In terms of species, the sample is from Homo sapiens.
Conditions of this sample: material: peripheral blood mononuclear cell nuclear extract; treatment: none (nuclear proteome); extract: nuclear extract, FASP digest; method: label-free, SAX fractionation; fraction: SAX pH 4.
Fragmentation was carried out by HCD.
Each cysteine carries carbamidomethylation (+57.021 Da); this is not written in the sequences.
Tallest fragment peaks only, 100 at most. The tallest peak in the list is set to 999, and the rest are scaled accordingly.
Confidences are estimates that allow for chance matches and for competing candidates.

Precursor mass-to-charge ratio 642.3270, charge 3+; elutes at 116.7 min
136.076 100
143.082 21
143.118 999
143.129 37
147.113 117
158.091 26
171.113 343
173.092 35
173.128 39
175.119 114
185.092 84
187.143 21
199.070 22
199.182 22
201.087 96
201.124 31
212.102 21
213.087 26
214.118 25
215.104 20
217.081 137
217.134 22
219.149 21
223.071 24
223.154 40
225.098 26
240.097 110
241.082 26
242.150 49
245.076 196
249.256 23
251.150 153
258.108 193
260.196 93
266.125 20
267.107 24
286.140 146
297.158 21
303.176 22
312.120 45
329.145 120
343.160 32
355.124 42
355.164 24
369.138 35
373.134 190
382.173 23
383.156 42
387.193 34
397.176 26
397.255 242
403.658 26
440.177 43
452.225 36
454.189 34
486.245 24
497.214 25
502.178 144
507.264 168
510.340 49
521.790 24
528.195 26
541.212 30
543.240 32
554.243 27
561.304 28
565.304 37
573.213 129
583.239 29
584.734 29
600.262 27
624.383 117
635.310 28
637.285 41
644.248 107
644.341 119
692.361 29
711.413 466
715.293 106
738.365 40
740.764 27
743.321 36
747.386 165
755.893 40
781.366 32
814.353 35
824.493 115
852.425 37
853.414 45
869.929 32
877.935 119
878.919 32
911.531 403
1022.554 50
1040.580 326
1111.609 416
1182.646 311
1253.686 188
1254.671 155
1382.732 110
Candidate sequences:
  AVDEQEAAAESLSNLHLK (confidence 99%)
Mods: none; Chemical formula: C81H133N23O31; Share of listed intensity explained: 73%; From protein: ATP-dependent RNA helicase DDX19B (DDX19B, Q9UMR2); Protein's organism: Homo sapiens; Order not fixed by the main ion series: A1-V2
Annotation: 143.118 is a2; 711.413 is y6; 1111.609 is y10; 911.531 is y8; 171.113 is b2; 1040.580 is y9; 1182.646 is y11; 397.255 is y3; 245.076 is internal DE; 258.108 is internal EQ; 373.134 is internal DEQ; 1253.686 is y12; 747.386 is y14-17(2+); 251.150 is internal LH; 286.140 is b3; 502.178 is internal DEQE; 217.081 is internal ES; 329.145 is internal QEA; 877.935 is y16(2+); 624.383 is y5; 147.113 is y1; 824.493 is y7; 1382.732 is y13; 240.097 is internal EQ-18; 201.087 is internal EA; 260.196 is y2; 1022.554 is y9-18; 510.340 is y4; 355.124 is internal DEQ-18; 755.893 is y14(2+); 223.154 is internal LH-28; 173.128 is internal SL-28; 452.225 is internal SNLH; 743.321 is b7; 814.353 is b8; 173.092 is internal EA-28; 543.240 is b5; 343.160 is internal EAAA; 201.124 is internal SL; 397.176 is b4-18; 214.118 is internal AAA; 199.070 is internal ES-18; 143.082 is internal AA; 215.104 is internal VD